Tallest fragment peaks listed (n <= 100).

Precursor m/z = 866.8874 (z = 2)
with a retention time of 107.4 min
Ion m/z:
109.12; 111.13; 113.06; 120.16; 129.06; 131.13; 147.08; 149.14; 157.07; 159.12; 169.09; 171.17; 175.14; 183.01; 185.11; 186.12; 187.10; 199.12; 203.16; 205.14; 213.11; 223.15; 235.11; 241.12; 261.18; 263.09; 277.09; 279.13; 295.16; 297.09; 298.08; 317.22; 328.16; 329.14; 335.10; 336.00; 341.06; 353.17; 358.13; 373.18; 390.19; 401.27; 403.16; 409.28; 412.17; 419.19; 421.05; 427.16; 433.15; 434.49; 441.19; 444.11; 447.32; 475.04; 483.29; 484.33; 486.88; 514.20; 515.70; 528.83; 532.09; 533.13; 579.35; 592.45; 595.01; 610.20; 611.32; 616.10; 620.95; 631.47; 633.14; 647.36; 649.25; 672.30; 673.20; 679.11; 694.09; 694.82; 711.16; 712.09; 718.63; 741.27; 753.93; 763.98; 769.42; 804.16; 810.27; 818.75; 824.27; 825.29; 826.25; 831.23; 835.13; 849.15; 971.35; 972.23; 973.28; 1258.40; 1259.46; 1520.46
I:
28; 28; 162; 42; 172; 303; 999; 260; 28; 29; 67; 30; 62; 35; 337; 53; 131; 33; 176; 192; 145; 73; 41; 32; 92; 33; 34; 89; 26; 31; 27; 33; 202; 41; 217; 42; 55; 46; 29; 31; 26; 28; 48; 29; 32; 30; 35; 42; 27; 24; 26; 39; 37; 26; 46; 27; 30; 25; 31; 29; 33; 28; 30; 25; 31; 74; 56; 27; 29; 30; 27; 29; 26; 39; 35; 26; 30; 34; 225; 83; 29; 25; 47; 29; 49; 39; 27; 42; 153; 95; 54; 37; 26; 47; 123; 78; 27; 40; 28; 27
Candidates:
  IVDFGTEFLTC[+57.0215]DC[+57.0215]R, 99%
Chemical formula: C74H113N19O25S2 | Calculated monoisotopic mass: 1731.7596 Da | Precursor mass error: +0.3 ppm | Bond coverage: 10 of 13 | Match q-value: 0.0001
Peaks accounted for: 120.16 immonium F, 157.07 y1-H2O, 175.14 y1, 185.11 a2, 213.11 b2, 328.16 b3, 335.10 y2, 433.15 y3-NH3, 447.32 a4, 514.20 b5-H2O, 610.20 y4, 711.16 y5, 712.09 y5 isotope, 810.27 y13++, 824.27 y6, 825.29 y6 isotope, 971.35 y7, 972.23 y7 isotope, 1258.40 y10, 1259.46 y10 isotope

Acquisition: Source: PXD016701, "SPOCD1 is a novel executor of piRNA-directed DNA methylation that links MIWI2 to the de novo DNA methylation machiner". The sample was prepared from Mus musculus. The sample: material: foetal testis; time: embryonic day 16.5; genotype: Spocd1 HA-tagged (Spocd1HA/+); treatment: benzonase; extract: anti-HA immunoprecipitation. Protease used: trypsin. Measured on Orbitrap Fusion Lumos (HCD). Fragments were measured at unit resolution, so match them within 0.5 m/z.